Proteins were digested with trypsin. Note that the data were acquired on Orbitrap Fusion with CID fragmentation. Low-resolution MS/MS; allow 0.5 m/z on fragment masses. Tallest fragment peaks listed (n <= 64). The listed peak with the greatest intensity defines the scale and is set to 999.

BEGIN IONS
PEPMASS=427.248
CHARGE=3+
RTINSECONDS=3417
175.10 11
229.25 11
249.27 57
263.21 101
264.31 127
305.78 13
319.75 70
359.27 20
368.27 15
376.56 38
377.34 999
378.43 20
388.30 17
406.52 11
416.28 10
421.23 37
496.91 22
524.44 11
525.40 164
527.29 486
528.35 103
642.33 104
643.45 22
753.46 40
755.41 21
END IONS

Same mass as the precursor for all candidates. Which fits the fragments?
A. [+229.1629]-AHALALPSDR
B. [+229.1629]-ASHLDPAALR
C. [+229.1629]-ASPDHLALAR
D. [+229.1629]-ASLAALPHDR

B, i.e. [+229.1629]-ASHLDPAALR. Series b and y, matched ions: 2 for A, 14 for B, 3 for C and 4 for D.

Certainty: confident
Ions assigned: 175.10 = y1 | 263.21 = b3++ | 264.31 = y5++ | 319.75 = b4++ | 359.27 = y3 | 377.34 = b5++ | 421.23 = precursor-H2O+++ | 496.91 = b8++ | 525.40 = b3 | 527.29 = y5 | 528.35 = y5 13C | 642.33 = y6 | 643.45 = y6 13C | 753.46 = b5 | 755.41 = y7